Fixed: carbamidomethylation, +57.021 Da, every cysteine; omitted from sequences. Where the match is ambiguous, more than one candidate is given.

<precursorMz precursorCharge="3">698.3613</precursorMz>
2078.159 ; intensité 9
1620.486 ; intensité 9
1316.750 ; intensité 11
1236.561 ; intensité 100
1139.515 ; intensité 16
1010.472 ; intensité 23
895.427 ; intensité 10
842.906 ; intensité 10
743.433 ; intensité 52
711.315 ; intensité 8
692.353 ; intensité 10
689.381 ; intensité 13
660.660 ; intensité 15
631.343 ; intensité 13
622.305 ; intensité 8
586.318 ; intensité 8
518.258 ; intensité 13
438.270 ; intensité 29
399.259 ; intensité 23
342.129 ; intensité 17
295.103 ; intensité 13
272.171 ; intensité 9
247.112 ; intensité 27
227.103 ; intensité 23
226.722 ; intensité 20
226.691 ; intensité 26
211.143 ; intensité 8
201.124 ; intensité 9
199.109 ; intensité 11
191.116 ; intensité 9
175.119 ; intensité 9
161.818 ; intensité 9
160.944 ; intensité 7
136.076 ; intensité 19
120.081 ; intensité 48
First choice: FQELLLLPEDYFM(+15.99)PPPK
Estimated confidence: probable, 90%
Alternatives: none found
Elemental formula: C101H149N19O27S; Calculated mass: 2092.0591 Da; Mass error: +1.4 ppm; Explained intensity: 53%; Bonds covered: 7 of 16; Protein match: Neuralized-like protein 4 (NEURL4, Q96JN8); Residues the ladder does not order: F1-L4, Y11-M13, P14-K17
Annotation: imm. F 120.081, imm. Y 136.076, int. PE-CO 199.109, int. LP 211.143, int. PE 227.103, int. PED 342.129, y4 438.270, b4 518.258, b5 631.343, p-H2O³⁺ 692.353, y7 895.427, y8 1010.472, y9 1139.515, y10 1236.561

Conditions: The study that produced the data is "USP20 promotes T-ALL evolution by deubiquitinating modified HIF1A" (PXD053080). Organism(s): Homo sapiens. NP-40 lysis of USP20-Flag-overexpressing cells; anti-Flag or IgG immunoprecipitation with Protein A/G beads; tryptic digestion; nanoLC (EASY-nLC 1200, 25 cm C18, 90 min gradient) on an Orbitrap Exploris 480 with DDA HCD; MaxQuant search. Conditions of this sample: material: cell lysate immunoprecipitate; genotype: USP20-Flag overexpression; treatment: anti-Flag (USP20-Flag) pull-down. The protease here was trypsin. The experiment used Orbitrap Exploris 480 as its mass spectrometer. Note that fragments of known charge are reported as if singly charged.